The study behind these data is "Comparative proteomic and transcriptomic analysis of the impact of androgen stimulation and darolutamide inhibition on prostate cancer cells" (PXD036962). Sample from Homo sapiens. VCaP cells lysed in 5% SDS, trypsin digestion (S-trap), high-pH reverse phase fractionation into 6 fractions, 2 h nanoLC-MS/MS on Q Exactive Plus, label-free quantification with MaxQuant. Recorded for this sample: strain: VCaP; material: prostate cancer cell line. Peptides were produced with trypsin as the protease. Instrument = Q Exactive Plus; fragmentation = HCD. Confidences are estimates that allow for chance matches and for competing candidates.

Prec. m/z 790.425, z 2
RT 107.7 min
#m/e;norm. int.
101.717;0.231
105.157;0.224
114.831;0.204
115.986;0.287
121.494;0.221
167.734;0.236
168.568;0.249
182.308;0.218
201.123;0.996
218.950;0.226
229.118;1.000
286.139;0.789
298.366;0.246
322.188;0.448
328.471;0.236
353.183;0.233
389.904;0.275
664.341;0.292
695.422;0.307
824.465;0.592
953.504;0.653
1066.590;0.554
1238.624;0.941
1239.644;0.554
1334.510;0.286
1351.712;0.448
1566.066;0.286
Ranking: {"EVLGDLEEFLIFR": "99%"}
Modified residues: none
Elemental formula: C74H114N16O22
Monoisotopic mass: 1578.8294 Da
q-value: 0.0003
Source protein: Phospholipid-transporting ATPase ABCA3 (ABCA3, Q99758)
Protein's organism: Homo sapiens
Precursor neutral mass: 1578.835 Da
Interpreted peaks:
ion	m/z
a2	201.12
b2	229.12
int. LGD	286.14
y2	322.19
y5	695.42
y6	824.47
y7	953.50
y8	1066.59
y10	1238.62
y11	1351.71